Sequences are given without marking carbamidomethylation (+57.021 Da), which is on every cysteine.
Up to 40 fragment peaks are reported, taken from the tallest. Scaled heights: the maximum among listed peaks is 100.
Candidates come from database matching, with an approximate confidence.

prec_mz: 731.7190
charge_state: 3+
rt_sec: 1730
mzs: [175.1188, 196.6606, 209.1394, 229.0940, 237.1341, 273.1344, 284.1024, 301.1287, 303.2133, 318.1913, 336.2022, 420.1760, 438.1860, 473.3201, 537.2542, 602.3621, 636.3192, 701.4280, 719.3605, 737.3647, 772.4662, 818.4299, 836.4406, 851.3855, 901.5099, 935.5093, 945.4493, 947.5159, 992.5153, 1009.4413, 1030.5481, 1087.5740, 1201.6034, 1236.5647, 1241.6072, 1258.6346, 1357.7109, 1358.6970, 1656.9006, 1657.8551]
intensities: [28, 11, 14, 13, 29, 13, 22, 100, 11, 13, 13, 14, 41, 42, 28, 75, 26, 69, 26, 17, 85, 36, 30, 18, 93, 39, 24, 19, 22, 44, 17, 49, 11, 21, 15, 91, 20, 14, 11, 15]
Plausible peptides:
1. YHHVVTVVGNGEEAVEAVKR, 99%
Modifications: none
Elemental formula: C96H153N29O30
Calculated mass: 2192.1338 Da
Precursor mass error: +0.6 ppm
Share of listed intensity explained: 84%
Bonds covered: 17 of 19
Protein match: histidine kinase (SMACR_00616, A0A8S8ZHC5)
Position in protein: 1108-1127
Observed mass: 2192.135 Da
Explained peaks: [(175.12, "y1"), (209.14, "internal HV-CO"), (229.09, "internal GNG"), (237.13, "internal HV"), (273.13, "a2"), (301.13, "b2"), (303.21, "y2"), (336.20, "internal HVV"), (420.18, "b3-H2O"), (438.19, "b3"), (473.32, "y4"), (537.25, "b4"), (602.36, "y5"), (636.32, "b5"), (701.43, "y6"), (719.36, "b6-H2O"), (737.36, "b6"), (772.47, "y7"), (818.43, "b7-H2O"), (836.44, "b7"), (901.51, "y8"), (935.51, "b8"), (992.52, "b9"), (1030.55, "y9"), (1087.57, "y10"), (1201.60, "y11"), (1241.61, "y12-NH3"), (1258.63, "y12"), (1357.71, "y13"), (1656.90, "y16")]

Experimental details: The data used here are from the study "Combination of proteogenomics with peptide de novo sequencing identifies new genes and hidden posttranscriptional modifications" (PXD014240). Taxon: Sordaria macrospora. The sample: strain: R19027 (wild type); genotype: wild type; genome: PRJNA391581; material: mycelium; time: 7 days; medium: BMM liquid medium; method: trypsin digestion, pH 8. Digestion enzyme: trypsin.